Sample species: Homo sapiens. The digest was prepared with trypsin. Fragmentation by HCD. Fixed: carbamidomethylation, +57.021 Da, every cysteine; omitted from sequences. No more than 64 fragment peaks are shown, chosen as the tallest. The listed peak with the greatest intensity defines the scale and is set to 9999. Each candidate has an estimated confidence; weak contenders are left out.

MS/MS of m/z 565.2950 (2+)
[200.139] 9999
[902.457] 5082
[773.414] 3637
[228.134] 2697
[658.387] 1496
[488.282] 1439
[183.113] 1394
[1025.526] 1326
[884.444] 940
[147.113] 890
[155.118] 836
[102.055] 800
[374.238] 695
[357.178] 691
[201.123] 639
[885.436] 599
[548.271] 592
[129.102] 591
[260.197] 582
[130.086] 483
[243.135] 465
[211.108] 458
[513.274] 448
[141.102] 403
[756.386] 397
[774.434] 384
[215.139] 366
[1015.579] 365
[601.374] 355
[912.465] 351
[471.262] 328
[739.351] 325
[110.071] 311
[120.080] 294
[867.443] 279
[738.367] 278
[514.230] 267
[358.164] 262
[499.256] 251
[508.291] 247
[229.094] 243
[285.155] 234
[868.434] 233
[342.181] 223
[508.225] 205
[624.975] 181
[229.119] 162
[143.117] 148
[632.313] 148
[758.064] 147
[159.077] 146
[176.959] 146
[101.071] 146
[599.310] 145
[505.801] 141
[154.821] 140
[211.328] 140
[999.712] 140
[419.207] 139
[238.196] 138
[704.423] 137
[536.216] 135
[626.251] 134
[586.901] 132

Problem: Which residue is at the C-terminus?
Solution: Lysine, written K.

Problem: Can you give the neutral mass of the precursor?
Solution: 1128.575 Da, the result of (m/z minus 1.00728) times 2.

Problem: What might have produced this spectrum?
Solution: NLEDGINNLK
Certainty: 0.99

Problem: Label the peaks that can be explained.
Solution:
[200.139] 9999 a2
[902.457] 5082 y8
[773.414] 3637 y7
[228.134] 2697 b2
[658.387] 1496 y6
[488.282] 1439 y4
[183.113] 1394 ?
[1025.526] 1326 ?
[884.444] 940 y8-H2O
[147.113] 890 y1
[155.118] 836 ?
[102.055] 800 immonium E
[374.238] 695 y3
[357.178] 691 b3
[201.123] 639 ?
[885.436] 599 y8-NH3
[548.271] 592 ?
[129.102] 591 y1-H2O
[260.197] 582 y2
[130.086] 483 y1-NH3
[243.135] 465 int. LE
[211.108] 458 b2-NH3
[513.274] 448 ?
[141.102] 403 ?
[756.386] 397 y7-NH3
[774.434] 384 ?
[215.139] 366 int. LE-CO
[1015.579] 365 ?
[601.374] 355 ?
[912.465] 351 ?
[471.262] 328 ?
[739.351] 325 ?
[110.071] 311 ?
[120.080] 294 ?
[867.443] 279 ?
[738.367] 278 ?
[514.230] 267 ?
[358.164] 262 ?
[499.256] 251 ?
[508.291] 247 ?
[229.094] 243 int. NN
[285.155] 234 int. GIN
[868.434] 233 ?
[342.181] 223 ?
[508.225] 205 ?
[624.975] 181 ?
[229.119] 162 ?
[143.117] 148 ?
[632.313] 148 ?
[758.064] 147 ?
[159.077] 146 ?
[176.959] 146 ?
[101.071] 146 ?
[599.310] 145 ?
[505.801] 141 ?
[154.821] 140 ?
[211.328] 140 ?
[999.712] 140 ?
[419.207] 139 ?
[238.196] 138 ?
[704.423] 137 ?
[536.216] 135 ?
[626.251] 134 ?
[586.901] 132 ?

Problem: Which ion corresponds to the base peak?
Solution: At m/z 200.139: a2, corresponding to the first 2 residues (NL), charge 1+, minus CO.

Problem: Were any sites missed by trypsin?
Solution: No missed sites.

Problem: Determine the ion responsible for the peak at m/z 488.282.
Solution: The peak at m/z 488.282 belongs to y4, i.e. the last 4 residues (NNLK), charge 1+.

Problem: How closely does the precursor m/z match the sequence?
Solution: Since the calculated m/z is 565.2960, the error works out to -1.8 ppm.